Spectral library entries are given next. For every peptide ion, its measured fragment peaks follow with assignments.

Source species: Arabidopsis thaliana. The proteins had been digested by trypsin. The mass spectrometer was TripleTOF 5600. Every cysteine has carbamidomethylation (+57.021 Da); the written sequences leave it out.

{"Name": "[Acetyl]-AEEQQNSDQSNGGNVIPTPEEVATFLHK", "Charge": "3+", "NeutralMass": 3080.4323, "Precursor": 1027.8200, "peakList": [[259.0938, 8, "EE internal"], [284.1751, 12, "y2"], [357.1420, 8], [372.1550, 8], [500.2043, 12, "b4"], [573.2236, 8], [583.3207, 8], [585.8116, 44, "y10(2+)"], [628.2446, 8], [645.3786, 16, "y5"], [676.3573, 8, "y12-NH3(2+)"], [716.4065, 8, "y6"], [723.2868, 13], [776.3417, 8], [781.3104, 14], [799.3256, 16], [815.4652, 12, "y7"], [829.3234, 8, "b7"], [857.3735, 16], [893.3911, 12], [933.4340, 29], [944.5220, 13, "y8"], [971.9855, 12], [1009.4919, 56], [1010.5235, 12], [1017.1537, 26], [1021.8165, 12, "precursor-H2O(3+)"], [1022.1669, 12], [1072.4126, 12, "b9"], [1123.4404, 8], [1160.4274, 12], [1170.6399, 26], [1197.5408, 8], [1227.6123, 16, "y23(2+)"], [1271.6929, 8], [1283.1146, 12, "y24-NH3(2+)"], [1330.4952, 4, "b12"], [1330.5520, 4], [1354.4575, 8], [1368.7068, 25], [1368.7148, 100, "y12"], [1368.7847, 4], [1481.8154, 44, "y13"], [1580.8391, 8, "y14"], [1583.6332, 7, "b15-NH3"], [1600.6342, 35, "b15"], [1600.7222, 22], [1601.6619, 31], [1695.7095, 24, "b16-H2O"], [1697.7032, 3], [1713.6941, 38], [1713.8110, 8], [1714.5946, 8], [1714.7424, 16], [1714.8755, 8], [1911.8384, 4, "b18"], [1996.5740, 4], [3080.4734, 43]]}
Certainty: firm, 99%

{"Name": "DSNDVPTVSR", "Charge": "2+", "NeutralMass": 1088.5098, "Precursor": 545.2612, "peakList": [[112.0514, 11], [113.0337, 4], [130.0503, 4], [136.0604, 5], [152.0582, 7], [181.1013, 7], [203.0757, 4], [230.0844, 5], [245.1147, 4], [262.1468, 5, "y2"], [299.0949, 9, "b3-H2O"], [317.0910, 4], [330.0533, 4], [397.0977, 5], [432.1331, 13, "b4"], [468.1640, 5], [485.1941, 5], [496.1701, 5], [514.1898, 5], [531.1591, 4], [541.3043, 5, "y5-H2O"], [559.3196, 100, "y5"], [592.8321, 4], [593.8477, 4], [609.8380, 4], [658.3833, 18, "y6"], [773.4131, 20, "y7"], [787.0927, 4], [887.4417, 9, "y8"], [973.7767, 2], [1108.8325, 2], [1108.9172, 2], [1118.7800, 2], [1122.8823, 2], [1209.5991, 2], [1239.5349, 2], [1422.2759, 2]]}
Certainty: firm, 99%

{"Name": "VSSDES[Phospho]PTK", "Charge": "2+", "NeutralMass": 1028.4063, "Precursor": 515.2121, "peakList": [[112.0526, 12], [129.1029, 9, "y1-H2O"], [139.0885, 12], [152.0689, 9], [157.0586, 12], [159.1155, 19, "a2"], [171.1159, 12], [187.1094, 26, "b2"], [199.1485, 12], [224.1077, 12], [227.0572, 9], [230.1544, 9, "y2-H2O"], [248.1615, 12, "y2"], [250.1194, 28], [296.1259, 9], [339.1634, 9], [345.2143, 47, "y3"], [383.1183, 9], [413.1648, 14], [414.2300, 19, "y4-H3PO4"], [434.1629, 17], [453.2533, 9], [466.2338, 21], [496.9469, 12], [497.0763, 12], [497.1965, 12], [525.2574, 23], [543.2750, 41, "y5-H3PO4"], [544.2685, 2], [557.2291, 7], [623.2437, 12, "y5-H2O"], [640.2927, 7], [641.2544, 16, "y5"], [658.3011, 14, "y6-H3PO4"], [727.3224, 14], [745.3331, 81, "y7-H3PO4"], [756.2831, 12, "y6"], [763.3441, 7], [779.3131, 7], [796.3453, 11], [814.3557, 28], [825.3118, 12, "y7-H2O"], [832.3658, 89, "y8-H3PO4"], [843.3132, 100, "y7"], [844.2849, 9], [894.3082, 16], [912.3265, 24, "y8-H2O"], [930.3400, 77, "y8"], [940.3100, 12]]}
Certainty: firm, 98%